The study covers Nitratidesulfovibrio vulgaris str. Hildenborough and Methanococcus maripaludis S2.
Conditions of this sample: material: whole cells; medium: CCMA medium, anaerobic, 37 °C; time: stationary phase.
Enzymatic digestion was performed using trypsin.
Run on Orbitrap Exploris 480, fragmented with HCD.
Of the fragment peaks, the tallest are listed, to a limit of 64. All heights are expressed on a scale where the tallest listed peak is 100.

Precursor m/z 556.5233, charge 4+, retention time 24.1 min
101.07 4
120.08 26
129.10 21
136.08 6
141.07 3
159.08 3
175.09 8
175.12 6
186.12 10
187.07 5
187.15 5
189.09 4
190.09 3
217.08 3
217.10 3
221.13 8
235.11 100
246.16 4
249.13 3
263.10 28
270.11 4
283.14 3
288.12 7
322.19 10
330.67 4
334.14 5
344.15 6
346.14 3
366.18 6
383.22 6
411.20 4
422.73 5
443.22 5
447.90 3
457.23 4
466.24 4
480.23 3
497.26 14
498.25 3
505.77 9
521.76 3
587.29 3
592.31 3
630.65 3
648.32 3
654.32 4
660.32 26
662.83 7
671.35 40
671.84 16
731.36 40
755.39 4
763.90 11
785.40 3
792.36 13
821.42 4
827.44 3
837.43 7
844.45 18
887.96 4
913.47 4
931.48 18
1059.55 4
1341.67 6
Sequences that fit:
- DFADTFGKPANQSLAYNHAR: near certain
Mods: none | Monoisotopic mass: 2222.0505 Da | Explained intensity: 73% | Bonds covered: 16 of 19 | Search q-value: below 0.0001 | Organism: Methanococcus maripaludis | Precursor neutral mass: 2222.064 Da | Order taken from the database: D1-F2, G7-K8, P9-A10
Ion assignments: 175.12 y1 +R; 246.16 y2 +A; 383.22 y3 +H; 497.26 y4 +N; 660.32 y5 +Y; 330.67 y5^2; 731.36 y6 +A; 366.18 y6^2; 844.45 y7 +L; 422.73 y7^2; 931.48 y8 +S; 466.24 y8^2; 1059.55 y9 +Q; 587.29 y10^2 +N; 1341.67 y12 +PA; 447.90 y12^3; 763.90 y14^2 +GK; 837.43 y15^2 +F; 887.96 y16^2 +T; 592.31 y16^3; 630.65 y17^3 +D; 263.10 b2 +DF; 334.14 b3 +A; 480.23 y4-NH3; 913.47 y8-H2O; 457.23 y8-H2O^2; 521.76 y9-NH3^2; 662.83 y12-NH3^2; 755.39 y14-NH3^2; 235.11 a2; 159.08 internal-AD-CO; 186.12 internal-GK; 187.07 internal-AD; 189.09 internal-DT-CO; 217.08 internal-DT; 221.13 internal-TF-CO; 249.13 internal-TF; 270.11 internal-ADT-H2O; 283.14 internal-PAN; 288.12 internal-ADT; 411.20 internal-PANQ; 101.07 imm. Q; 120.08 imm. F; 136.08 imm. Y